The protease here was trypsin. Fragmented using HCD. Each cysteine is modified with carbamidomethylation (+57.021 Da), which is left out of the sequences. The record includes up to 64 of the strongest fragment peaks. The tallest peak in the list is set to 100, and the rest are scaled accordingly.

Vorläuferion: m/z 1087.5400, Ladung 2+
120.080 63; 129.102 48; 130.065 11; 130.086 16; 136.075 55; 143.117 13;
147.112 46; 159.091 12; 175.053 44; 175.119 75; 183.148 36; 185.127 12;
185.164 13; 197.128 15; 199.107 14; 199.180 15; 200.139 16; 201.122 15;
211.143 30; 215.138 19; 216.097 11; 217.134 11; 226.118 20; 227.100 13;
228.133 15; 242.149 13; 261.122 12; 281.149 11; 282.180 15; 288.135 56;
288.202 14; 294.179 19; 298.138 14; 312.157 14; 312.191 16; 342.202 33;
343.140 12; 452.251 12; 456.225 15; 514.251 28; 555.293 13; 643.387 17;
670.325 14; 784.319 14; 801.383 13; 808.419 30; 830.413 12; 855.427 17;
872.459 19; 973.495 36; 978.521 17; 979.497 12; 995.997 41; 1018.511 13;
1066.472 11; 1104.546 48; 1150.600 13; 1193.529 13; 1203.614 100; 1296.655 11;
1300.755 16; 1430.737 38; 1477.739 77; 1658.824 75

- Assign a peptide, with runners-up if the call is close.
  [+43.0058]-MLLDPMGGIVMTNDGNAILR (almost certain, 99%)

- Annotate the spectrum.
  * 175.119 = y1+ +R
* 288.202 = y2+ +L
* 643.387 = y6+
* 872.459 = y8+ +ND
* 973.495 = y9+ +T
* 1104.546 = y10+ +M
* 1203.614 = y11+ +V
* 1430.737 = y14+ +GGI
* 1658.824 = y16+ +PM
* 175.053 = b1+ +[+43.0058]-M
* 288.135 = b2+ +L
* 855.427 = y8-NH3+
* 228.133 = GGI internal
* 342.202 = LLD internal
* 343.140 = PMGG internal
* 456.225 = PMGGI internal
* 555.293 = PMGGIV internal

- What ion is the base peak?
  mz=1203.614; ion=y11+; description=the last 11 residues (VMTNDGNAILR), charge 1+

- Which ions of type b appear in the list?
  b1 and b2.

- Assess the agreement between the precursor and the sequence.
  Error -1.8 ppm vs. calculated m/z 1087.5420.